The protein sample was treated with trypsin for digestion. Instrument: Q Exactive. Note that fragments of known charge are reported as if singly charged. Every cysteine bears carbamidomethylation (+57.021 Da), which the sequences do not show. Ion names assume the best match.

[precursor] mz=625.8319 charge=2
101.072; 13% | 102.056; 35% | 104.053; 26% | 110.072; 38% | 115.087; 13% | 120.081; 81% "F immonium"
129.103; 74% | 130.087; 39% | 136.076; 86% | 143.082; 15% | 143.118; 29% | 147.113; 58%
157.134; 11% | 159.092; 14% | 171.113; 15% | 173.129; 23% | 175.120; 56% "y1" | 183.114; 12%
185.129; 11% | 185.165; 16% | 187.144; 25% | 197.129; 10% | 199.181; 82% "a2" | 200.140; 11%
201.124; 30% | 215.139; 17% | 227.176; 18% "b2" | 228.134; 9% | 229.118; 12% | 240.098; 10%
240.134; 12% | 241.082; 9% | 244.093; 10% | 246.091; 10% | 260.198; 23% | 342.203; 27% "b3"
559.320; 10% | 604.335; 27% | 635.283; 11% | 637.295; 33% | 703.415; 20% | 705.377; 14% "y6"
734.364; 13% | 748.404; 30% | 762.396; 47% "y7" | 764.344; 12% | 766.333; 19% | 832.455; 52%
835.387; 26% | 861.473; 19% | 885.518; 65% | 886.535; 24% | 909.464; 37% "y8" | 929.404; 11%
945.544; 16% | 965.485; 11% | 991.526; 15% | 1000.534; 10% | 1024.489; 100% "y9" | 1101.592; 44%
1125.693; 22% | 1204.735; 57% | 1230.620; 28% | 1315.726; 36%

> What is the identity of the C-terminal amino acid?
R, arginine.

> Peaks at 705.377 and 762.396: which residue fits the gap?
A residue mass of 57.021, that of glycine (G), matches the observed gap of 57.019.

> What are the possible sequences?
#1 LIDFGTAVVCR [very high]

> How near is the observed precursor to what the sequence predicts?
With a calculated m/z of 625.8317, the error comes to +0.3 ppm.

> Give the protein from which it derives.
non-specific serine/threonine protein kinase (Tb09.160.3480, Q38F57), residues 173 to 183.

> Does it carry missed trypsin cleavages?
None present.